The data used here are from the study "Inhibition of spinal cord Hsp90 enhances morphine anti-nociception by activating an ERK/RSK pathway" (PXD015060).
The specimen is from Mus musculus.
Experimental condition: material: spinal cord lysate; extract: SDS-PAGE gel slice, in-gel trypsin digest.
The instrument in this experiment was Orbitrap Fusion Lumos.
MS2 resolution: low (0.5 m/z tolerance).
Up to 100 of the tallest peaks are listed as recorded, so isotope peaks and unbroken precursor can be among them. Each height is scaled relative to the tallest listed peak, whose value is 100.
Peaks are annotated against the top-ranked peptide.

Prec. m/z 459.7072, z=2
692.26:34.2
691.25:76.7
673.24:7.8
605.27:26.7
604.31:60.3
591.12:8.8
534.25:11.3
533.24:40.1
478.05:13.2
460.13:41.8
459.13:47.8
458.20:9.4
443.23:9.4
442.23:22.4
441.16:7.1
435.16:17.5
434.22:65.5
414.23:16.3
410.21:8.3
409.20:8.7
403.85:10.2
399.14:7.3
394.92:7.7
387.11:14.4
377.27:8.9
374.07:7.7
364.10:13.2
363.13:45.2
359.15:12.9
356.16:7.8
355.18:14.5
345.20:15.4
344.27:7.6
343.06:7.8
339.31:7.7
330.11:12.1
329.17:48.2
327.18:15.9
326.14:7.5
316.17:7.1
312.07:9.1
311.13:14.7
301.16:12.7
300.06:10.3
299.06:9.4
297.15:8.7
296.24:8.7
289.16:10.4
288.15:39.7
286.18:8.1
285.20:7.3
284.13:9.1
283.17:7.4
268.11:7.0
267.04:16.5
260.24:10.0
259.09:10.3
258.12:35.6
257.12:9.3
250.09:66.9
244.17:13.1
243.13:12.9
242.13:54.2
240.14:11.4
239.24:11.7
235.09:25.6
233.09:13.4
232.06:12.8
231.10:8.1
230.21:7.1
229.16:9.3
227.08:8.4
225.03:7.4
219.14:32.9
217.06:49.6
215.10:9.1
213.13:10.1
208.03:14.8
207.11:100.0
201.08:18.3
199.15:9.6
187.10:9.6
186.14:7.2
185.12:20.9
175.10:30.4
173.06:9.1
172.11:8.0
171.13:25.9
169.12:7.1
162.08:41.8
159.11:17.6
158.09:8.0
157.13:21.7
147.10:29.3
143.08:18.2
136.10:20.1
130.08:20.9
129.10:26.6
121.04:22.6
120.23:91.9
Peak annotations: 147.10 = y1+, 250.09 = y2+, 363.13 = y3+, 434.22 = y4+, 533.24 = y5+, 604.31 = y6+, 129.10 = y1-H2O+, 232.06 = y2-H2O+, 233.09 = y2-NH3+, 345.20 = y3-H2O+, 673.24 = y7-H3PO4+, 217.06 = b2-H3PO4+, 288.15 = b3-H3PO4+, 387.11 = b4-H3PO4+, 364.10 = y3+ 13C, 435.16 = y4+ 13C, 534.25 = y5+ 13C, 605.27 = y6+ 13C
Suggested sequence: FS(+79.97)AVALCK, high, 90%
Mass error: -9.1 ppm; Cleavages seen: 6 of 7; Protein match: Ubiquitin carboxyl-terminal hydrolase isozyme L1 (Uchl1, Q9R0P9); Position in protein: 214-221; Protein's organism: Mus musculus; Measured neutral mass: 917.400 Da